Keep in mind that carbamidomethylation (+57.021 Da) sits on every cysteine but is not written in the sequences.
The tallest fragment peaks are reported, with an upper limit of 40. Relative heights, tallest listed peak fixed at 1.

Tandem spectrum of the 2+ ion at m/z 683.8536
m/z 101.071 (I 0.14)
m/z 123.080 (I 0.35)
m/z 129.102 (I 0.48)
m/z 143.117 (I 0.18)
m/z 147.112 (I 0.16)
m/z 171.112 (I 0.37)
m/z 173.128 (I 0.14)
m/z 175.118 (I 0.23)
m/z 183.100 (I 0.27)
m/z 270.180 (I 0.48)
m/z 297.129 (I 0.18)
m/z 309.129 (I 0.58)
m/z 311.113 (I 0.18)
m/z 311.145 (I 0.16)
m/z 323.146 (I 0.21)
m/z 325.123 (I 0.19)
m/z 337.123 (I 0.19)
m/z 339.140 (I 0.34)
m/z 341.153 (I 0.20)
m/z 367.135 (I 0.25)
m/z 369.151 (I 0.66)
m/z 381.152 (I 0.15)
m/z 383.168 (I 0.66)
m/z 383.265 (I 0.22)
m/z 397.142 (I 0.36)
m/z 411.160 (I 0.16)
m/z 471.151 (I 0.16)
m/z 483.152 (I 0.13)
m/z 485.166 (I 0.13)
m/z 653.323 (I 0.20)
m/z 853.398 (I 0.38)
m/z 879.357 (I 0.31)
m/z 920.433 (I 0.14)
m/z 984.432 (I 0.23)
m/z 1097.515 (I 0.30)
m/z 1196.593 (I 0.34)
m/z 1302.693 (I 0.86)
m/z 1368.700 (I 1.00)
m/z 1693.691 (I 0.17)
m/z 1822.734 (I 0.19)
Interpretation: AVVLMGKNTM(ox)MR (45%) / AVVLMGKNTMM(ox)R (40%)
Neutral mass: 1365.693 Da
Peak labels, taking the likeliest candidate:
143.117 a_2
171.112 b_2
175.118 y_1
270.180 b_3
383.265 b_4
853.398 y_7
920.433 y_8-CH4SO
984.432 y_8
1097.515 y_9
1196.593 y_10

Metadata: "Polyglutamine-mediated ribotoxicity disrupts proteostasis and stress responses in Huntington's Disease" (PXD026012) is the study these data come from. Species listed for the study: Homo sapiens and Mus musculus. The study asks how polyglutamine-expanded huntingtin disrupts translation, leading to ribosome pausing, collisions and eIF5A depletion in Huntington's disease models. Proteomics was done on isolated polysomes, including RNase-digested polysomes, and on detergent-resistant aggregate fractions from HD mouse brain and cultured cells. Recorded for this sample: method: HCD, Orbitrap MS/MS peak list (MaxQuant). Proteins were subjected to digestion with trypsin. Note that fragments of known charge are reported as if singly charged.